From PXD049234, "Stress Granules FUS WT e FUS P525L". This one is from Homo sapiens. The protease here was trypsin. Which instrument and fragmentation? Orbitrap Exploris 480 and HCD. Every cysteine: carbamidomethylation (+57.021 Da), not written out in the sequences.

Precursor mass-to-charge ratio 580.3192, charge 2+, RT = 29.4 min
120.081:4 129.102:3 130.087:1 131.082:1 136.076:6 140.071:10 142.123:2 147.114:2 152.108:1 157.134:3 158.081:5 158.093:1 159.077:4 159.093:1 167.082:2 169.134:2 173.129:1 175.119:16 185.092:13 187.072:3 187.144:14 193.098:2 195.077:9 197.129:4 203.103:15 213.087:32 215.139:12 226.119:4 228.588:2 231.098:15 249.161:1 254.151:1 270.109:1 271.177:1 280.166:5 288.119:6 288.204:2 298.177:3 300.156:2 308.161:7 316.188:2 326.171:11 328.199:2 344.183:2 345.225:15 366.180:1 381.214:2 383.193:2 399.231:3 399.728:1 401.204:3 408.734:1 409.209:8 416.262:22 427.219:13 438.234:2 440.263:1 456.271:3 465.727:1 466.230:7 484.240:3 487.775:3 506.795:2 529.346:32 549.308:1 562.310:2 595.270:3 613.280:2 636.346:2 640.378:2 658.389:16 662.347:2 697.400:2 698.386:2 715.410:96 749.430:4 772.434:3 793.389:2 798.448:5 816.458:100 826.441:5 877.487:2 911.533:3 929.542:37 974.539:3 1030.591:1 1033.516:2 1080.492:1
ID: ETLTGELAGLR
Probability: 99%
Mods: none
Molecular formula: C49H86N14O18
Monoisotopic mass: 1158.6245 Da
Precursor mass error: -0.5 ppm
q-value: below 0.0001
Taxon: Homo sapiens
Neutral mass: 1158.624 Da
Explained peaks: 131.08 internal TG-CO; 158.09 y1-NH3; 159.08 internal TG; 175.12 y1; 187.07 internal GE; 187.14 internal TL-CO; 197.13 internal TL-H2O; 203.10 a2; 213.09 b2-H2O; 215.14 internal TL; 231.10 b2; 270.11 internal TGE-H2O; 271.18 y2-NH3; 288.12 internal TGE; 288.20 y2; 300.16 internal GEL; 316.19 a3; 326.17 b3-H2O; 328.20 y3-NH3; 344.18 b3; 345.23 y3; 399.23 y4-NH3; 399.73 y8-H2O^2; 401.20 internal LTGE; 408.73 y8^2; 416.26 y4; 427.22 b4-H2O; 456.27 y9-H2O^2; 484.24 b5-H2O; 506.80 y10-H2O^2; 529.35 y5; 613.28 b6-H2O; 640.38 y6-H2O; 658.39 y6; 697.40 y7-H2O; 698.39 y7-NH3; 715.41 y7; 798.45 y8-H2O; 816.46 y8; 911.53 y9-H2O; 929.54 y9; 1030.59 y10
Likely also present: AIPQLQGYLR, 2+, precursor 579.83. Ions: 636.35 y5; 749.43 y6; 877.49 y7; 974.54 y8